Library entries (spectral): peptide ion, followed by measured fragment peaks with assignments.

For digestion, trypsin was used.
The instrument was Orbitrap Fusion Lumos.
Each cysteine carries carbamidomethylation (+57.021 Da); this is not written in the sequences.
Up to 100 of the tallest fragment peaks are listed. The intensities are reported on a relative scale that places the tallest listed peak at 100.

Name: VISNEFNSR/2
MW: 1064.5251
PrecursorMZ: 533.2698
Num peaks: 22
175.119 2 y(1)
185.164 41 a(2)
201.123 1 int(IS)
202.082 2 int(SN)
213.159 9 b(2)
262.150 2 y(2)
300.192 1 b(3)
331.124 2 int(SNE)
359.167 2 y(3)-NH3
376.193 4 y(3)
506.238 1 y(4)-NH3
523.260 11 y(4)
634.292 1 y(5)-H2O
652.303 7 y(5)
749.321 1 y(6)-NH3
766.347 10 y(6)
835.367 3 y(7)-H2O
836.352 7 y(7)-NH3
853.377 100 y(7)
863.357 1
864.346 2
966.461 7 y(8)
Estimated confidence: 0.99

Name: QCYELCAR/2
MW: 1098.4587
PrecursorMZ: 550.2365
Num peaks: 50
101.070 4 a(1)
110.071 2
128.081 2
129.066 14
129.101 1
133.042 3 C(cam) immonium
136.076 26 Y immonium
146.092 6
158.089 1 y(1)-NH3
175.118 8 y(1)
180.075 1
181.061 3
181.465 1
185.091 1
227.048 2
229.129 1 y(2)-NH3
243.091 9
244.073 9
246.157 6 y(2)
256.128 3
265.118 3 int(YE-CO)
271.085 10 b(2)-H2O
272.068 17 b(2)-NH3
289.095 5 b(2)
293.113 11 int(YE)
296.104 2
327.165 2
338.184 2
344.124 4
389.160 5 y(3)-NH3
406.187 28 y(3)
407.136 3
434.149 2 b(3)-H2O
435.133 7 b(3)-NH3
495.723 2
519.270 43 y(4)
563.189 4 b(4)-H2O
564.180 3 b(4)-NH3
630.297 9 y(5)-H2O
648.312 39 y(5)
676.270 2 b(5)-H2O
702.351 2
773.386 2
793.368 3 y(6)-H2O
794.358 1
811.375 68 y(6)
844.435 1
954.388 1 y(7)-NH3
971.405 11 y(7)
1081.453 100
Estimated confidence: 0.99

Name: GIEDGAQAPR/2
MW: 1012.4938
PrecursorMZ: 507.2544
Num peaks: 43
101.070 3 Q immonium
102.055 6 E immonium
110.070 1
129.065 2 int(GA)
129.102 5
131.861 2
133.748 2
143.118 100 a(2)
147.112 4
153.200 2
171.112 20 b(2)
175.118 5 y(1)
199.070 2
213.141 2
219.150 2
226.118 2
227.066 6 int(ED-H2O)
230.588 2
245.077 2 int(ED)
247.145 2
251.017 2
255.145 9 y(2)-NH3
261.154 10
272.171 24 y(2)
284.086 3
309.115 4
326.181 4 y(3)-NH3
343.207 22 y(3)
355.124 4
398.580 3
453.263 3
454.242 7 y(4)-NH3
471.269 22 y(4)
483.181 3
489.236 11
498.246 2 prec-H2O(2+)
542.303 9 y(5)
599.325 56 y(6)
671.146 3
696.348 3
714.349 62 y(7)
825.391 16 y(8)-H2O
843.393 84 y(8)
Estimated confidence: 0.99

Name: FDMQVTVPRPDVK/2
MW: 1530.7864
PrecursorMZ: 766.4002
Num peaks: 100
101.070 16 Q immonium
102.055 28
104.052 11 M immonium
110.071 74
120.080 14 F immonium
129.065 12
129.102 40 y(1)-H2O
130.086 6 y(1)-NH3
147.112 8 y(1)
149.074 7
155.117 11
157.134 5
158.093 6
173.055 5
175.118 46
178.211 11
197.127 35
200.139 6
213.086 5
215.138 48
221.103 7
223.155 6
225.121 8
226.082 6
226.092 5
226.117 49
228.133 5
235.108 7 a(2)
240.096 9
240.135 11
243.132 5
244.093 10
245.075 8
246.180 8 y(2)
260.106 23
263.101 23 b(2)
267.108 14
273.118 8
290.145 11
321.131 5
325.186 54
327.241 6
329.145 5
339.167 8
366.175 6
375.133 9 int(DMQ)
379.158 6
380.195 9
392.199 6
394.147 7 b(3)
394.209 9
403.228 20
411.169 11
412.220 12
414.272 8
442.267 16
466.236 5
477.247 12
495.263 6
504.189 5 b(4)-H2O
513.267 7
522.198 10 b(4)
532.269 11
539.283 8
561.323 5 y(10)-NH3(2+)
576.250 8
578.362 6
610.216 7
629.290 10
646.315 52
665.398 6
666.371 8
667.380 11
704.314 6 b(6)-H2O
711.414 57 y(6)
720.437 7
723.404 14
730.421 7
738.450 39
748.432 13
749.414 6
757.341 9
758.349 11
774.373 18
810.494 28 y(7)
832.336 6
849.347 5
850.342 7
911.530 100 y(8)
985.464 7
1002.488 8
1004.481 6
1010.598 59 y(9)
1101.487 8
1118.514 52
1120.504 13
1121.632 7 y(10)-NH3
1138.656 15 y(10)
1231.598 10
1286.608 14 b(11)
Estimated confidence: 0.99